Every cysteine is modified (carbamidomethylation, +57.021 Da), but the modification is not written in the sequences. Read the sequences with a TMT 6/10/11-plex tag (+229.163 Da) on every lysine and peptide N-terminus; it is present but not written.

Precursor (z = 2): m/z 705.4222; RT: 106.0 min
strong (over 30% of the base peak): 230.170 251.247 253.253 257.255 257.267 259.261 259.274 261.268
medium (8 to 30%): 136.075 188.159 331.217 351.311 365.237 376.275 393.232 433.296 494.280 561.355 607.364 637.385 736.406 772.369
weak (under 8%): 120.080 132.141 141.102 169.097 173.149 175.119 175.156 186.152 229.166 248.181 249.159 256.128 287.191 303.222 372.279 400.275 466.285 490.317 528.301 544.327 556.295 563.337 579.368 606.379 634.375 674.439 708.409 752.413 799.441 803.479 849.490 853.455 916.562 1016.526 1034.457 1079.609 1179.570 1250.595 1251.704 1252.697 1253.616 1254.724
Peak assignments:
- 376.275: y1 +K
- 433.296: y2 +G
- 561.355: y3 +Q
- 674.439: y4 +I
- 803.479: y5 +E
- 916.562: y6 +I
- 331.217: b1 +T
- 494.280: b2 +Y
- 607.364: b3 +I
- 736.406: b4 +E
- 849.490: b5 +I
- 544.327: y3-NH3
- 303.222: a1
- 466.285: a2
- 579.368: a3
- 708.409: a4
- 136.075: imm Y
- 230.170: whole tag
Sequence: TYIEIQGK (very high)
Mods: only the fixed ones
Molecular formula: C59[13C]8H110N12[15N]2O18
Calculated mass: 1408.8332 Da
Share of listed intensity explained: 25%
From protein: Nicastrin (MGAL_10B068740, A0A8B6DPC2)
Neutral mass: 1408.830 Da
Order not fixed by the main ion series: none

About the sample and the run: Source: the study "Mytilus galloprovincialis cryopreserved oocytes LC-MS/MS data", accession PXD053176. Sample species: Mytilus galloprovincialis. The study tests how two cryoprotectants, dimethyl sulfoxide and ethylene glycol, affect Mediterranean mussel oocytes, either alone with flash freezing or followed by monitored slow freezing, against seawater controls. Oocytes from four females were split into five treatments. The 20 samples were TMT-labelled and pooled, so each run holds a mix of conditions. Experimental condition: material: oocytes; multiplexed conditions: seawater control, DMSO 1.5 M, ethylene glycol 1.5 M, each cryoprotectant with flash freezing or monitored slow freezing; fraction: 5. Peptides were produced with trypsin as the protease. What were the spectra measured on? LTQ Orbitrap Elite.